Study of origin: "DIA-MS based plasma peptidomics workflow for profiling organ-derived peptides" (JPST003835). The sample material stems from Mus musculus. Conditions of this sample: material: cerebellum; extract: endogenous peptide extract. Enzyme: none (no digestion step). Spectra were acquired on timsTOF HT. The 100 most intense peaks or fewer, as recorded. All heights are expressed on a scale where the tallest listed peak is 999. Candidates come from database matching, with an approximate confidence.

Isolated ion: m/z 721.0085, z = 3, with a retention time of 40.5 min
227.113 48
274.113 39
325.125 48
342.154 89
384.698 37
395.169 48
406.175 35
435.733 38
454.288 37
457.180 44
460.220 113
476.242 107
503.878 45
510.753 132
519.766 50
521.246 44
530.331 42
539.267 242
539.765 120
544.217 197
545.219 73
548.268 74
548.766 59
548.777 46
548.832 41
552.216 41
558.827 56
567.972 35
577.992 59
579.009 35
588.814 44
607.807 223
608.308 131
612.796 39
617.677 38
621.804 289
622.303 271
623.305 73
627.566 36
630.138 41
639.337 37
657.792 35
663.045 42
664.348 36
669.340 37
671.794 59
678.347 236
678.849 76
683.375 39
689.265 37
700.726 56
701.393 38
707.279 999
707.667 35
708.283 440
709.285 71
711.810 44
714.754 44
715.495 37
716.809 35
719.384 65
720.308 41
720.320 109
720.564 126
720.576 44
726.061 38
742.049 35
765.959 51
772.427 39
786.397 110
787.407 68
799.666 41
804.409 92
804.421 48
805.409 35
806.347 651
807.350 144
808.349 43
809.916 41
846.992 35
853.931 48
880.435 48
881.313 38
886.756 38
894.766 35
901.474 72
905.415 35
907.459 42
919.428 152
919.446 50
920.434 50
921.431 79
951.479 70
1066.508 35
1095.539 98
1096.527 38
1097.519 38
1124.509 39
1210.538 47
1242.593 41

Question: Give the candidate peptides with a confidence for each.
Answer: ASIKTDSTFSGFLVYSDWH (fairly high)

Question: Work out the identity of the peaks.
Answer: 707.279 [y5]; 806.347 [y6]; 708.283 [y5 iso1]; 621.804 [b12(2+)]; 622.303 [b12(2+) iso1]; 539.267 [b11-H2O(2+)]; 678.347 [b13(2+)]; 544.217 [y4]; 919.428 [y7]; 807.350 [y6 iso1]; 510.753 [b10-H2O(2+)]; 539.765 [b11-H2O(2+) iso1]; 460.220 [y7(2+)]; 786.397 [b8-H2O]; 476.242 [b9(2+)]; 1095.539 [b11]; 804.409 [b8]; 342.154 [y2]; 678.849 [b13(2+) iso1]; 548.268 [b11(2+)]; 545.219 [y4 iso1]; 709.285 [y5 iso2]; 951.479 [b9]; 787.407 [b8-H2O iso1]; 548.766 [b11(2+) iso1]; 519.766 [b10(2+)]; 920.434 [y7 iso1]; 1210.538 [y10]; 457.180 [y3]; 808.349 [y6 iso2]; 1242.593 [b12]; 612.796 [b12-H2O(2+)]; 669.340 [b13-H2O(2+)]; 689.265 [y5-H2O]; 1066.508 [y8]; 805.409 [b8 iso1]

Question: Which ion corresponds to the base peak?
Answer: m/z 707.279 corresponds to y5, i.e. the last 5 residues (YSDWH), charge 1+.

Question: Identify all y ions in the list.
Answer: y2, y3, y4, y5, y6, y7, y8 and y10.